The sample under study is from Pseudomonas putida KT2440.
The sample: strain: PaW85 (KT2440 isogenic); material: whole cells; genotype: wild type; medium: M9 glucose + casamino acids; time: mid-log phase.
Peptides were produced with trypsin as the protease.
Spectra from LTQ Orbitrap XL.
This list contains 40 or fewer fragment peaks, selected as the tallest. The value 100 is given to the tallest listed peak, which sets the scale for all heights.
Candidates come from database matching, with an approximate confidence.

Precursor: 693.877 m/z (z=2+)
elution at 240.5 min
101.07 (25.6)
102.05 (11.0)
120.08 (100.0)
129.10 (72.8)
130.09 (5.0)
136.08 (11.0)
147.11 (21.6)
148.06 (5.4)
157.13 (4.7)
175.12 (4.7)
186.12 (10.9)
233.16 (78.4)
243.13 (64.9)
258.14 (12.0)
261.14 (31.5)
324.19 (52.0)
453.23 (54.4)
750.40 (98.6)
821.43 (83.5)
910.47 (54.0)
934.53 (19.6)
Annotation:
| m/z | ion |
|---|---|
| 175.12 | y1 |
| 750.40 | y6 |
| 821.43 | y7 |
| 934.53 | y8 |
| 324.19 | b3 |
| 453.23 | b4 |
| 101.07 | immonium Q |
| 102.05 | immonium E |
| 136.08 | immonium Y |
Peptide call: (-17.03)-QVIEIAPLAYMR, probability 90%
Modified residues: cyclisation to pyroglutamate on the N-terminus
Molecular formula: C64H103N15O17S
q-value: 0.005
Residues whose order the peaks leave open: Q1-I3, P7-M11